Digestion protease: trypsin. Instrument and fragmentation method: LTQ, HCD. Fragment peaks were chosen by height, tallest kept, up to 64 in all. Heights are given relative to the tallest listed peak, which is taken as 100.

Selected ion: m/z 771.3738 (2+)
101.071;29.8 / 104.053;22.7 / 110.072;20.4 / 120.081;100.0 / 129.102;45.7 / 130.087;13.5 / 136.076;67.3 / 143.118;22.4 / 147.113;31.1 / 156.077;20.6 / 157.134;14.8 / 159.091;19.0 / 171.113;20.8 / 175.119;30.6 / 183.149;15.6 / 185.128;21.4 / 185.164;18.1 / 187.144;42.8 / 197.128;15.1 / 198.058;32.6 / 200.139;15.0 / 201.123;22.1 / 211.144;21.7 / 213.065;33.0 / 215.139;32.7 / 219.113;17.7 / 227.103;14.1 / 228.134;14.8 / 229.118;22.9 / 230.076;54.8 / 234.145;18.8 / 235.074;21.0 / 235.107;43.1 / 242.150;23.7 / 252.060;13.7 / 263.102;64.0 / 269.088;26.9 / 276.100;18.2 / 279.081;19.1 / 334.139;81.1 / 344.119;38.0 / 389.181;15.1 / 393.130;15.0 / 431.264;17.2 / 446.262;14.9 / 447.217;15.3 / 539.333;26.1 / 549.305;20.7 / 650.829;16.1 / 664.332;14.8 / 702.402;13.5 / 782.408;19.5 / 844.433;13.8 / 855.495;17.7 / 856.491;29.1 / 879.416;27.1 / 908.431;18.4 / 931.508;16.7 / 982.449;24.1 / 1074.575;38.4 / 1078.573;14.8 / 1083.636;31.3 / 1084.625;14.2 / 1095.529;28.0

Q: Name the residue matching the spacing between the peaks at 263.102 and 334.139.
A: For a gap of 71.037, the match is alanine (A), with residue mass 71.037.

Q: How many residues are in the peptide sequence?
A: The peptide has 13 residues.

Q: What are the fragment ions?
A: 147.113 = y1 +K | 234.145 = y2 +S | 982.449 = y8 | 1095.529 = y9 +L | 263.102 = b2 +DF | 334.139 = b3 +A | 129.102 = y1-18 | 130.087 = y1-17 | 235.107 = a2 | 101.071 = Q immonium | 120.081 = F immonium | 136.076 = Y immonium

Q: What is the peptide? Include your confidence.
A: DFALLEQNDYVSK 0.90

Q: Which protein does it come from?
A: MATH domain-containing protein (At1g65150, A0A178WJD9), residues 169 to 181; it is shared, with other genes numbering 2.

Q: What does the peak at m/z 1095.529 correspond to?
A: The peak at m/z 1095.529 is the ion y9, which here means the last 9 residues (LEQNDYVSK), charge 1+.

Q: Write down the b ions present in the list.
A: b2 and b3.